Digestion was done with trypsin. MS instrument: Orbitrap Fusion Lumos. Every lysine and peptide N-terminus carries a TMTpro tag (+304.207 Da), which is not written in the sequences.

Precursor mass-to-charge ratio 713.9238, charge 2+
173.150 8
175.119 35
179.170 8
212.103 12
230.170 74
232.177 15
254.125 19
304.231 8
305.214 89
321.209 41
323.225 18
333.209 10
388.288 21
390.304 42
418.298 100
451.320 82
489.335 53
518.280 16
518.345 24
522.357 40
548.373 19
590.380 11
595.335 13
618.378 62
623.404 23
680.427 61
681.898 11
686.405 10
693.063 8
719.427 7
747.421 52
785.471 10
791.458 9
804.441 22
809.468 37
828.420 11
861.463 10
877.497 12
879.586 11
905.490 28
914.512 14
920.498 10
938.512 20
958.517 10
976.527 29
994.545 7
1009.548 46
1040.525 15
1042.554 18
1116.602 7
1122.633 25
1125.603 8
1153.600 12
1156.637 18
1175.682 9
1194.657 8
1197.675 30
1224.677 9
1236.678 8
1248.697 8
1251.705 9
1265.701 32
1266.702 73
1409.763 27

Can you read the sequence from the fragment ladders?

The precursor at m/z 713.9238, charge 2+, has a neutral mass of 1425.833 Da.

y ladder from the C-terminus, baseline water + proton = 19.018:
y1 451.320: +432.302 = K(+304.21)
y2 522.357: +71.037 = A
y3 623.404: +101.047 = T
y4 680.427: +57.023 = G
y5 809.468: +129.041 = E
y6 938.512: +129.044 = E
y7 1009.548: +71.036 = A
Step from the final y ion to the whole peptide (MH+): 417.29 = L/I with the terminal +304.21

b series (read from the N-terminus; start 1.007, a proton):
b1 418.298: +417.291 = L/I with the terminal +304.21
b2 489.335: +71.037 = A
b3 618.378: +129.043 = E
b4 747.421: +129.043 = E
b5 804.441: +57.020 = G
b6 905.490: +101.049 = T
b7 976.527: +71.037 = A
What remains between the final b ion and the whole peptide (MH+, less water)? 432.30 = K(+304.21)

Peptide matched to the spectrum: LAEEGTAK, computed mass 1425.832 Da. Telling L from I takes more than these masses.

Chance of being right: 0.99
Marked peaks: 451.320 -> y1 | 522.357 -> y2 | 623.404 -> y3 | 680.427 -> y4 | 809.468 -> y5 | 938.512 -> y6 | 1009.548 -> y7 | 418.298 -> b1 | 489.335 -> b2 | 618.378 -> b3 | 747.421 -> b4 | 804.441 -> b5 | 905.490 -> b6 | 976.527 -> b7 | 791.458 -> y5-H2O | 920.498 -> y6-H2O | 958.517 -> b7-H2O | 390.304 -> a1 | 590.380 -> a3 | 719.427 -> a4 | 877.497 -> a6 | 305.214 -> intact tag